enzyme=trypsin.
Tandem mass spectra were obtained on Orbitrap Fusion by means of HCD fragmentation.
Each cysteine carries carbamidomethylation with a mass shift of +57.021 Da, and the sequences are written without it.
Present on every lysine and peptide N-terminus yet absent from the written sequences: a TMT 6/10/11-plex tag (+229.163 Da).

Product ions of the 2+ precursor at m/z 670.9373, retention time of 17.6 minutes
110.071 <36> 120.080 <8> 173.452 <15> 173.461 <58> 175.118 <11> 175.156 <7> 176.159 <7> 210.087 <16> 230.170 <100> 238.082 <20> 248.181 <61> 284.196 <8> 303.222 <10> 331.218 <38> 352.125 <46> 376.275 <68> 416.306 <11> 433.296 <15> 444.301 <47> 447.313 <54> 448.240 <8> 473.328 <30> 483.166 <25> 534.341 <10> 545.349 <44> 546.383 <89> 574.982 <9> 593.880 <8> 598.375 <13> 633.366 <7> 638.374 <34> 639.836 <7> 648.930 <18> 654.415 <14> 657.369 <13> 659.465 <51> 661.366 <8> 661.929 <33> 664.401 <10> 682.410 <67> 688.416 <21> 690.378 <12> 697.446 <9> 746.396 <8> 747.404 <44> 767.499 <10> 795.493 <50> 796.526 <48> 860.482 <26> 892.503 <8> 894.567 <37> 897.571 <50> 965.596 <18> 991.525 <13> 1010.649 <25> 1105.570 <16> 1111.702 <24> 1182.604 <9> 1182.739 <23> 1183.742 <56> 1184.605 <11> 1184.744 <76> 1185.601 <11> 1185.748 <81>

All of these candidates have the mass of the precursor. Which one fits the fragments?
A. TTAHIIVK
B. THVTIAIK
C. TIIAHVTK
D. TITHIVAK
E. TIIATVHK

Candidate D.

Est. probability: 99%
Peaks accounted for:
imm. H 110.071
cleaved tag 230.170
internal IVA 284.196
a1 303.222
b1 331.218
y1 376.275
a2 416.306
b2 444.301
y2 447.313
b3 545.349
y3 546.383
a4 654.415
y4 659.465
prec-H2O++ 661.929
b4-H2O 664.401
b4 682.410
a5 767.499
b5 795.493
y5 796.526
b6 894.567
y6 897.571
b7 965.596
y7 1010.649